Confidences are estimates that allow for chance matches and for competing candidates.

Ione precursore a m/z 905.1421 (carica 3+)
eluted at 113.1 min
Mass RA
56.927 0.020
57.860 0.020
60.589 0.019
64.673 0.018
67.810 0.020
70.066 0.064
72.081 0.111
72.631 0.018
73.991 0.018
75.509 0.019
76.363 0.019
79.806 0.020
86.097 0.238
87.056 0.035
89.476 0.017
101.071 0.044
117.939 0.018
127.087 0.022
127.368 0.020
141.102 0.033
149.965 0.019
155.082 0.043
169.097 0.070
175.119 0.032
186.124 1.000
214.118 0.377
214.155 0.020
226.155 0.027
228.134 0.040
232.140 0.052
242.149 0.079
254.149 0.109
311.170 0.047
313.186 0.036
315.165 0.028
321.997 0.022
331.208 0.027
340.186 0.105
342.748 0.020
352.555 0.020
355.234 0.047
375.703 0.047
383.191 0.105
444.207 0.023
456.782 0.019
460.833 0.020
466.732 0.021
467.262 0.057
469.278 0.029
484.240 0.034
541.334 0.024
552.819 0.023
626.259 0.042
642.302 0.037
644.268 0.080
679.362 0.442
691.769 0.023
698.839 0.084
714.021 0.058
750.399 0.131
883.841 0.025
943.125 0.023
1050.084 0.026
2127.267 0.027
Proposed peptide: NVPGVETC(cam)PVESLNLLQLAPGGHVGR, probability 90%
Monoisotopic mass: 2712.4017 Da
Precursor mass error: +1.0 ppm
Matched intensity: 82%
From protein: Large subunit ribosomal protein L4e (CNAG_04762, J9W0B1)
Taxon: Cryptococcus neoformans
Neutral mass: 2712.404 Da
Marked peaks:
y1+: 175.119
y2+: 232.140
y3+: 331.208
y7+: 679.362
y7++: 340.186
y8+: 750.399
y8++: 375.703
y11++: 552.819
b2+: 214.118
b3+: 311.170
b5+: 467.262
a1+: 87.056
a2+: 186.124
int(PG-CO): 127.087
int(AP-CO): 141.102
int(PG): 155.082
int(AP): 169.097
int(LQ-CO): 214.155
int(LN): 228.134
int(LQ): 242.149
int(VPG): 254.149
int(QLA): 313.186
int(SLN): 315.165
int(LLQ): 355.234
int(PGVE): 383.191
int(ESLN): 444.207
int(NLLQ): 469.278
int(PGVET): 484.240
int(PGVETC(cam)): 644.268
P immonium: 70.066
V immonium: 72.081
L/I immonium: 86.097
Q immonium: 101.071

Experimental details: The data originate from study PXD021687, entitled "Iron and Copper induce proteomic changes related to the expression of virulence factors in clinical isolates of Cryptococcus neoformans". Source species: Cryptococcus neoformans VNI. Sample conditions: strain: clinical isolate 2807 (VNI); material: cytoplasmic protein extract of yeast cells; medium: minimal medium. Digestion protease: trypsin. These spectra were measured on Q Exactive HF.